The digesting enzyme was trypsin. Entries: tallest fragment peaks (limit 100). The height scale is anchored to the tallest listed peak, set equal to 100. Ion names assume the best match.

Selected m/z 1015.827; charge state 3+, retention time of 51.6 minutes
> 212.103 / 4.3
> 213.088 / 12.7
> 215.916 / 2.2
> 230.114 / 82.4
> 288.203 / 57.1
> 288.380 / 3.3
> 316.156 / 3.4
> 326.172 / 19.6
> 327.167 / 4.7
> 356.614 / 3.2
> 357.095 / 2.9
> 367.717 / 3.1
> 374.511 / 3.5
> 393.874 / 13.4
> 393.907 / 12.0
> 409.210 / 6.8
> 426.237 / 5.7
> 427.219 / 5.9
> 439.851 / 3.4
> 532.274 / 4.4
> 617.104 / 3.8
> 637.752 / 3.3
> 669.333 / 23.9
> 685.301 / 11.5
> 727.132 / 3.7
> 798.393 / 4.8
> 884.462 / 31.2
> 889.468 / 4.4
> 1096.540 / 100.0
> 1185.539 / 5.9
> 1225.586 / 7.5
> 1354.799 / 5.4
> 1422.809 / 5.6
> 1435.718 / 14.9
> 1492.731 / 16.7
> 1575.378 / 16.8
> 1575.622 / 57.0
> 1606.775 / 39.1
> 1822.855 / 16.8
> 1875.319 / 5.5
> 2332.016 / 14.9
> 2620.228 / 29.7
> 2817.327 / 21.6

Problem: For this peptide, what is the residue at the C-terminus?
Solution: Arginine (R).

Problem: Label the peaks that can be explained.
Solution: 288.203 y2 +IR, 532.274 y4 +ED, 669.333 y5 +H, 884.462 y7 +SK, 1096.540 y9 +PD, 1225.586 y10 +E, 1435.718 y12 +PI, 1492.731 y13 +G, 1606.775 y14 +N, 1822.855 y16 +TD, 2620.228 y23, 230.114 b2 +TQ, 327.167 b3 +P, 426.237 b4 +V, 212.103 b2-H2O, 213.088 b2-NH3, 409.210 b4-NH3, 326.172 int PDL, 427.219 int PDLT, 685.301 int PDLTEE

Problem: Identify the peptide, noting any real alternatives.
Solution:
  TQPVPDLTEEITDNGPIEPDSKHEDIR (99%)

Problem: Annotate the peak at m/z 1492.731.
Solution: Identity of m/z 1492.731: y13 - the last 13 residues (GPIEPDSKHEDIR), charge 1+.